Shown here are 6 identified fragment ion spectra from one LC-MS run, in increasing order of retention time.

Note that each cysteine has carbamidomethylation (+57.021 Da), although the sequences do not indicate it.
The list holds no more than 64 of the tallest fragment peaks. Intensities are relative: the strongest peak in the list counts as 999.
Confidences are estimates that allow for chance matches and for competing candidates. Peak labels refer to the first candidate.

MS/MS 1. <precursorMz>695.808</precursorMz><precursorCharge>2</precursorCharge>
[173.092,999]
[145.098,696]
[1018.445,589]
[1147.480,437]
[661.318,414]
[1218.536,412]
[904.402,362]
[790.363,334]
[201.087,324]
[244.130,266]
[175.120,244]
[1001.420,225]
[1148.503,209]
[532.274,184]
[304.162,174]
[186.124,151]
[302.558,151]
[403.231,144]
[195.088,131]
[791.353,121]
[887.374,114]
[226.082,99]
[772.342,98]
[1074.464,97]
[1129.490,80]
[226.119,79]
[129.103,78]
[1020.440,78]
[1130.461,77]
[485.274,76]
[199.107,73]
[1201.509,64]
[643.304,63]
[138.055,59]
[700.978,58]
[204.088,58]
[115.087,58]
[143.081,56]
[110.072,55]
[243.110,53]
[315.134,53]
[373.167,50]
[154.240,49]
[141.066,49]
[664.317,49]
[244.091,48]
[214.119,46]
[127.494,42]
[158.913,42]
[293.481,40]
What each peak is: y_1 (175.120); y_2 (304.162); y_3 (403.231); y_4 (532.274); y_5 (661.318); y_6 (790.363); y_7 (904.402); y_8 (1018.445); y_9 (1147.480); y_10 (1218.536); b_2 (173.092); b_3 (244.130); y_5-H2O (643.304); y_6-H2O (772.342); y_7-NH3 (887.374); y_8-NH3 (1001.420); y_9-NH3 (1130.461); y_10-NH3 (1201.509); b_3-H2O (226.119); a_2 (145.098); internal AA-CO (115.087); internal AA (143.081); internal AE (201.087); internal EN-H2O (226.082); internal EN (244.091)
Sequence: TAAENNEEEVER - confident, 99%
PTMs: none; Calculated monoisotopic mass: 1389.6008 Da; Matched intensity: 77%; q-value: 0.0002; Observed mass: 1389.601 Da

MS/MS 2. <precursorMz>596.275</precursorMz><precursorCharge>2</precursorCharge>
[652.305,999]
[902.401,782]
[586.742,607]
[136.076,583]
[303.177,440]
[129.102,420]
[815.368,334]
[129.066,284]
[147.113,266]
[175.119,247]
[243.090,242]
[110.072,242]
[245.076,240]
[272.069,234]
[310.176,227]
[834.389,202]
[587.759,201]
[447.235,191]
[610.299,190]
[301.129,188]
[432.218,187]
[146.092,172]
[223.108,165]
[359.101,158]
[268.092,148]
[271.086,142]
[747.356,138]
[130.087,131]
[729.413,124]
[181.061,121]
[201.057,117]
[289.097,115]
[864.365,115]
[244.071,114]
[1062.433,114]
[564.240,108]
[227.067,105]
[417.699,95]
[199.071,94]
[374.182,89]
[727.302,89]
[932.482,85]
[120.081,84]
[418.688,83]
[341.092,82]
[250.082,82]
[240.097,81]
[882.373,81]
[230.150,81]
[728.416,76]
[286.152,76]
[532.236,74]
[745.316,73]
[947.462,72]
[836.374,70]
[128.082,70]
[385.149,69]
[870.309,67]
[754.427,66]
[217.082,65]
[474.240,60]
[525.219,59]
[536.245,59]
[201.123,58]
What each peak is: y_1 (147.113); y_2 (310.176); y_3 (447.235); y_4 (610.299); y_5 (747.356); y_5^2 (374.182); y_6 (834.389); y_6^2 (417.699); y_7^2 (474.240); b_2 (245.076); b_6 (745.316); b_7 (882.373); y_1-H2O (129.102); y_1-NH3 (130.087); b_2-H2O (227.067); b_5-H2O (564.240); b_6-H2O (727.302); b_7-H2O (864.365); a_2 (217.082); precursor-NH3^2 (587.759); internal SHYH (525.219); immonium H (110.072); immonium Y (136.076)
Sequence: EDLSHYHYK - confident, 99%
PTMs: none; Calculated monoisotopic mass: 1190.5356 Da; Matched intensity: 35%; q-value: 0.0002; Observed mass: 1190.535 Da
Apparently also in the isolation window: QCSYGYEQR, charge 2, m/z 595.75; its peaks: y_1 (175.119); b_2 (289.097); y_2 (303.177); y_3 (432.218); y_5 (652.305); y_6 (815.368); y_7 (902.401); y_8 (1062.433)

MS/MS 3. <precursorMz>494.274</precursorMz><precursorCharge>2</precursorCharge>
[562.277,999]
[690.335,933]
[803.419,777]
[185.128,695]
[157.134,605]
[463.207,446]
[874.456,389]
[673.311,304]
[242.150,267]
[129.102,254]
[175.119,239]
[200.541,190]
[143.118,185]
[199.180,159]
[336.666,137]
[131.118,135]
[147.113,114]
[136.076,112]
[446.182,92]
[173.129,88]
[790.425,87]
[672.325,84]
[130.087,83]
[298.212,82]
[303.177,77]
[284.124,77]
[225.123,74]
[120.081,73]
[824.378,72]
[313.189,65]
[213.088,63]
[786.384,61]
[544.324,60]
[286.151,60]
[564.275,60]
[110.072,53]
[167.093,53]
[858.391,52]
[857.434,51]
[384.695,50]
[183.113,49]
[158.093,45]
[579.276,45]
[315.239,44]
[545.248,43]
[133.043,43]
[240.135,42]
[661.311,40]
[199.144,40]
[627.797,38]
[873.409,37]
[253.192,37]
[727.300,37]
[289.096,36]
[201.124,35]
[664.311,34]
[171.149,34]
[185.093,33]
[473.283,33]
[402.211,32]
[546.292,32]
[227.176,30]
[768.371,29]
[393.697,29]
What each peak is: y_1 (175.119); y_2 (303.177); y_3 (463.207); y_4 (562.277); y_5 (690.335); y_6 (803.419); y_6^2 (402.211); y_7 (874.456); b_2 (185.128); b_3 (298.212); y_1-NH3 (158.093); y_2-NH3 (286.151); y_3-NH3 (446.182); y_4-NH3 (545.248); y_5-NH3 (673.311); y_6-NH3^2 (393.697); y_7-NH3 (857.434); a_2 (157.134); internal LQ (242.150); internal CQ (289.096); internal ALQ (313.189); immonium C(cam) (133.043)
Sequence: LALQVCQR - confident, 99%
PTMs: only the fixed ones; Calculated monoisotopic mass: 986.5331 Da; Matched intensity: 67%; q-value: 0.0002; Observed mass: 986.533 Da

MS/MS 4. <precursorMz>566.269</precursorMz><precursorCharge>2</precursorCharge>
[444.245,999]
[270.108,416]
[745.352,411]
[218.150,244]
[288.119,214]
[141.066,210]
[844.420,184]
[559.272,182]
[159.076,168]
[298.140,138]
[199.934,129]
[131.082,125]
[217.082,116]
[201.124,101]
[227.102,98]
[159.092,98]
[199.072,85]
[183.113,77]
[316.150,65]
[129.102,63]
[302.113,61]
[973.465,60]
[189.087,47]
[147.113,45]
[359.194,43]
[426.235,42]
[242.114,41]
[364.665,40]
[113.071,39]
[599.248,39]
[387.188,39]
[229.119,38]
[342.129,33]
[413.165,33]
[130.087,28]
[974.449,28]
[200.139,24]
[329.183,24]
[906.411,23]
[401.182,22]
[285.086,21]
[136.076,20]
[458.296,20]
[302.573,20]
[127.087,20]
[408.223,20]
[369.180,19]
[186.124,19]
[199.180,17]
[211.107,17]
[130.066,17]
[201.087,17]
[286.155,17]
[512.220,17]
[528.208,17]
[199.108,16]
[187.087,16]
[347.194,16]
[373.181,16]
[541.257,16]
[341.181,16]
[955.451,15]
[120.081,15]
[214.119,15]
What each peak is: y_1 (147.113); y_2 (218.150); y_3 (347.194); y_4 (444.245); y_5 (559.272); y_6 (745.352); y_6^2 (373.181); y_7 (844.420); y_8 (973.465); b_2 (159.076); b_3 (288.119); b_4 (387.188); y_1-H2O (129.102); y_1-NH3 (130.087); y_2-H2O (200.139); y_2-NH3 (201.124); y_3-H2O (329.183); y_4-H2O (426.235); y_5-H2O (541.257); y_6-NH3^2 (364.665); y_8-H2O (955.451); b_2-H2O (141.066); b_3-H2O (270.108); b_4-H2O (369.180); a_2 (131.082); a_4 (359.194); internal SE-CO (189.087); internal SE-H2O (199.072); internal PE-CO (199.108); internal EA (201.087); internal EV-H2O (211.107); internal SE (217.082); internal PE (227.102); internal EV (229.119); internal VW (286.155); internal PEA (298.140); internal WD (302.113); internal SEV (316.150); internal DPE (342.129); internal VWD (401.182); internal DPEA (413.165); internal WDPE (528.208); immonium W (159.092)
Sequence: ASEVWDPEAK - confident, 99%
PTMs: none; Calculated monoisotopic mass: 1130.5244 Da; Matched intensity: 88%; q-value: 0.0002; Observed mass: 1130.523 Da

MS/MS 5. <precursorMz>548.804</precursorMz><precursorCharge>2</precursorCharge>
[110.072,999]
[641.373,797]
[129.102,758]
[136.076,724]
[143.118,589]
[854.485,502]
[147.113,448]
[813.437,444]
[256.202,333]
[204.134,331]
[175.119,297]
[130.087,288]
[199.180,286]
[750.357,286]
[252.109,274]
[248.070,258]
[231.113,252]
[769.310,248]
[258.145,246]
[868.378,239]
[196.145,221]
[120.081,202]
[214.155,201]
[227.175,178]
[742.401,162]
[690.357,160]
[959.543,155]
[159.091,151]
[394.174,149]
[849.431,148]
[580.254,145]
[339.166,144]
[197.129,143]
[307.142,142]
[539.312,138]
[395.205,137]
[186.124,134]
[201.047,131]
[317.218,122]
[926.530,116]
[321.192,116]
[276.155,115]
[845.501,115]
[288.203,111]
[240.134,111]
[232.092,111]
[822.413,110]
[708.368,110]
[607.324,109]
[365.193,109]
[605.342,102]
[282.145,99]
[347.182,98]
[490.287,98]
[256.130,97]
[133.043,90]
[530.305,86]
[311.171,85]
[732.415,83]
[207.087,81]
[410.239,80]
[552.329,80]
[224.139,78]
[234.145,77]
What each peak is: y_1 (147.113); y_2 (276.155); y_4 (490.287); y_6 (732.415); y_7 (845.501); y_8 (959.543); b_2 (252.109); b_3 (365.193); b_5 (607.324); b_6 (708.368); y_1-H2O (129.102); y_1-NH3 (130.087); y_2-H2O (258.145); b_3-H2O (347.182); b_6-H2O (690.357); immonium H (110.072)
Sequence: HNLLETIEK - confident, 99%
PTMs: none; Calculated monoisotopic mass: 1095.5924 Da; Matched intensity: 30%; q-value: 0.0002; Observed mass: 1095.593 Da

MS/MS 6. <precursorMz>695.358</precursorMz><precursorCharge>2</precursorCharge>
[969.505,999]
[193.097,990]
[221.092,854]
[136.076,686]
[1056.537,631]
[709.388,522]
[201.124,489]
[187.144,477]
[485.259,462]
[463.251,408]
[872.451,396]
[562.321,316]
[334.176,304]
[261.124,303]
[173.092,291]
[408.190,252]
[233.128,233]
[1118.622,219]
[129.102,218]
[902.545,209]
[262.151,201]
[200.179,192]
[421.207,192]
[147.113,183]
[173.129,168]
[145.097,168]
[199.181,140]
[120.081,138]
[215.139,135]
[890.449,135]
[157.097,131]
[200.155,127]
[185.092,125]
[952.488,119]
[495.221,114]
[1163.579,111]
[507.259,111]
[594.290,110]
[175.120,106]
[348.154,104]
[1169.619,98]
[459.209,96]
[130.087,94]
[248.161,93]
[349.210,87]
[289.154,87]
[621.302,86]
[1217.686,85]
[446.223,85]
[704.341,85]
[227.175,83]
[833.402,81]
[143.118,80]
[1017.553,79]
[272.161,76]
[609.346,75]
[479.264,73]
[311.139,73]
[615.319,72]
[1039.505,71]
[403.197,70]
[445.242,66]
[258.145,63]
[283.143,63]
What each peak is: y_1 (147.113); y_2 (248.161); y_3 (349.210); y_4 (463.251); y_5 (562.321); y_6 (709.388); y_7 (872.451); y_8 (969.505); y_8^2 (485.259); y_9 (1056.537); y_10 (1169.619); b_2 (221.092); b_3 (334.176); b_4 (421.207); y_1-H2O (129.102); y_1-NH3 (130.087); y_4-H2O (445.242); y_4-NH3 (446.223); y_9-NH3 (1039.505); b_4-H2O (403.197); a_2 (193.097); internal SP-CO (157.097); internal IS-CO (173.129); internal SP (185.092); internal IS (201.124); internal PY-CO (233.128); internal PY (261.124); internal YF-CO (283.143); internal YF (311.139); internal SPY (348.154); internal PYF (408.190); internal SPYF (495.221); internal PYFV (507.259); internal PYFVN (621.302); immonium F (120.081); immonium Y (136.076)
Sequence: GYISPYFVNTTK - confident, 99%
PTMs: none; Calculated monoisotopic mass: 1388.6976 Da; Matched intensity: 73%; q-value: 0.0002; Observed mass: 1388.701 Da

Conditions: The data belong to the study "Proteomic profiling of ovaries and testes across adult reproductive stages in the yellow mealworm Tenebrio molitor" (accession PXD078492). The sample originates from Tenebrio molitor. Experimental condition: material: ovary; time: 1 days post-eclosion. The digest was prepared with trypsin. Instrument = Q Exactive HF; fragmentation = HCD.